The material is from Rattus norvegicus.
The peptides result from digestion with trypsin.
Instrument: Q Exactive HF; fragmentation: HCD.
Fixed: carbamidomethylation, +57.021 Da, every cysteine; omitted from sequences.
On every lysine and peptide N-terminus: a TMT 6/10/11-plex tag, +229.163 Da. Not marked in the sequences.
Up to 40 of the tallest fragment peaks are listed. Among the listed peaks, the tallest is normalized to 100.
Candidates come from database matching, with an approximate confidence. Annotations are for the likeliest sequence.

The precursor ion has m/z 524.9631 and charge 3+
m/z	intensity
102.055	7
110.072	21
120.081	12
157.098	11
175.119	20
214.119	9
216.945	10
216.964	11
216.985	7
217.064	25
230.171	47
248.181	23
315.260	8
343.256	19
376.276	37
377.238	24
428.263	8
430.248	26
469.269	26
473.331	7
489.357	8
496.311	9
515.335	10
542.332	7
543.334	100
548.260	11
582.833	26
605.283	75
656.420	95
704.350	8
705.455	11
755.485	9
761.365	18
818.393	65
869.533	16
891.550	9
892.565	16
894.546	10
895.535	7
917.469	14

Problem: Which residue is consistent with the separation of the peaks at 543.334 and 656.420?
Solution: Spacing 113.086 -> leucine or isoleucine (L/I), residue mass 113.084.

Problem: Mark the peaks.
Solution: 175.119: y1, 548.260: y4, 605.283: y5, 704.350: y6, 761.365: y7, 818.393: y8, 917.469: y9, 430.248: b2, 543.334: b3, 656.420: b4, 755.485: b5, 869.533: b7, 515.335: a3, 157.098: internal VG, 214.119: internal NV, 102.055: imm E, 230.171: tag ion

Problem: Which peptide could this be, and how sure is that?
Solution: EALIVGGVGCNVR (very strong)

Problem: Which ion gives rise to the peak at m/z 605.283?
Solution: The ion y5 accounts for m/z 605.283: the last 5 residues (GCNVR), charge 1+.